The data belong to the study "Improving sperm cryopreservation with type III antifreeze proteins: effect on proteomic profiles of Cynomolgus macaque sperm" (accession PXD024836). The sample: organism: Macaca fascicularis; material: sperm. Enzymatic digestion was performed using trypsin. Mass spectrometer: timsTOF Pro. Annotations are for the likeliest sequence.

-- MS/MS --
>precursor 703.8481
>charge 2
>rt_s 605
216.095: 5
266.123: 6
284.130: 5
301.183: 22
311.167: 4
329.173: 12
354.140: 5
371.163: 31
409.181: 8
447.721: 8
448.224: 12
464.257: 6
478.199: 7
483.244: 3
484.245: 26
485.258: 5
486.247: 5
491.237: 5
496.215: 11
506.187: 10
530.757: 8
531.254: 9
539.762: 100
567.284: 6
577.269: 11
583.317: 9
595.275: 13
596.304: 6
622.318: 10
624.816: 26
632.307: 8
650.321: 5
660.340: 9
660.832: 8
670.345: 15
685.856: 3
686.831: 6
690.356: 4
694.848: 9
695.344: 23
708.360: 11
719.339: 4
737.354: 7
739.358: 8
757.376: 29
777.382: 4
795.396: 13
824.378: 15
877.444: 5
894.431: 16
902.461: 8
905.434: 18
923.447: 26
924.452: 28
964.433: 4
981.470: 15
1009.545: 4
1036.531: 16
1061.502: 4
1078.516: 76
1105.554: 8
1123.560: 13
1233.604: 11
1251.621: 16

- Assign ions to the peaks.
  216.10 (b3), 266.12 (y2-H2O), 284.13 (y2), 301.18 (a4), 311.17 (b4-H2O), 329.17 (b4), 354.14 (y3-NH3), 371.16 (y3), 409.18 (internal-PSHS), 447.72 (y8^2+), 484.25 (y4), 491.24 (y9^2+), 530.76 (y10-H2O^2+), 531.25 (y10-NH3^2+), 539.76 (y10^2+), 583.32 (y5), 595.28 (internal-PSHSSV), 596.30 (y11^2+), 624.82 (y12^2+), 632.31 (b7-H2O), 650.32 (b7), 660.34 (y13^2+), 670.35 (y6), 694.85 (parent-H2O^2+), 695.34 (parent-NH3^2+), 719.34 (b8-H2O), 737.35 (b8), 739.36 (y7-H2O), 757.38 (y7), 824.38 (b9), 894.43 (y8), 905.43 (b10-H2O), 923.45 (b10), 924.45 (b10 iso1), 964.43 (y9-NH3), 981.47 (y9), 1036.53 (b11), 1061.50 (y10-NH3), 1078.52 (y10), 1105.55 (b12-H2O), 1123.56 (b12), 1233.60 (b13-H2O), 1251.62 (b13)

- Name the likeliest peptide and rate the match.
  #1 SAGLPSHSSVISQH [99%]